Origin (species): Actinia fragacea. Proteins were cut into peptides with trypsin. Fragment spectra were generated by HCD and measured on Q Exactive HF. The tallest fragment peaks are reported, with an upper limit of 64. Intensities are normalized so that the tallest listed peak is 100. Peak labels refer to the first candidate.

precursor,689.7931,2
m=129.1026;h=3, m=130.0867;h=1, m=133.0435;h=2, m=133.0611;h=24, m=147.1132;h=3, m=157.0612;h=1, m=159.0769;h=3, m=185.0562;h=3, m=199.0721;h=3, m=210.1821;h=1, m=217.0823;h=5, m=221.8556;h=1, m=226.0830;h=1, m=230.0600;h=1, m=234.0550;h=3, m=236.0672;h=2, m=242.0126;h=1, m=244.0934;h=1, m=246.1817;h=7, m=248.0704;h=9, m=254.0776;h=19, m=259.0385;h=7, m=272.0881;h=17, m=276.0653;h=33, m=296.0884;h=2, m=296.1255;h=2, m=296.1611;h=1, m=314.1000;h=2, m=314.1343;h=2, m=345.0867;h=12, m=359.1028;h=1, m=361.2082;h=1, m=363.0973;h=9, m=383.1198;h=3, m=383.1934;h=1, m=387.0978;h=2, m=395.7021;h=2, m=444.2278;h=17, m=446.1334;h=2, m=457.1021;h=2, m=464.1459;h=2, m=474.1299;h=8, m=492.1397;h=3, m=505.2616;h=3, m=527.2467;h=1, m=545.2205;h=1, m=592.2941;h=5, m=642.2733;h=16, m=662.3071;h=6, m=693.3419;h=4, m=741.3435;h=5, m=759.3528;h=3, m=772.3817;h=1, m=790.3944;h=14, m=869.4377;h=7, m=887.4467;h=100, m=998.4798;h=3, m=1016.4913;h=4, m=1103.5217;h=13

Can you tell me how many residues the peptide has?
13 residues.

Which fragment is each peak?
- y1, 147.11
- y2, 246.18
- y3, 361.21
- y5, 505.26
- y6, 592.29
- y7, 693.34
- y8, 790.39
- y8^2, 395.70
- y9, 887.45
- y9^2, 444.23
- y10, 1016.49
- y11, 1103.52
- b2, 276.07
- b3, 363.10
- b4, 492.14
- y1-H2O, 129.10
- y1-NH3, 130.09
- y8-H2O, 772.38
- y9-H2O, 869.44
- y10-H2O, 998.48
- b3-H2O, 345.09
- b4-H2O, 474.13
- a2, 248.07
- a4, 464.15
- int. SE-H2O, 199.07
- int. SE, 217.08
- int. SEP-H2O, 296.13
- int. PPT, 296.16
- int. SEP, 314.13
- int. PPTS, 383.19
- int. PPTSGS, 527.25
- int. PTSGSD, 545.22
- C(cam) immonium, 133.04

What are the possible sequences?
DC[+57.0215]SEPPTSGSDVK
Assignment confidence: 99%

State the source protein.
Cellular nucleic acid-binding protein-like (LOC116305876, A0A6P8IX35, Actinia tenebrosa), residues 170 to 182.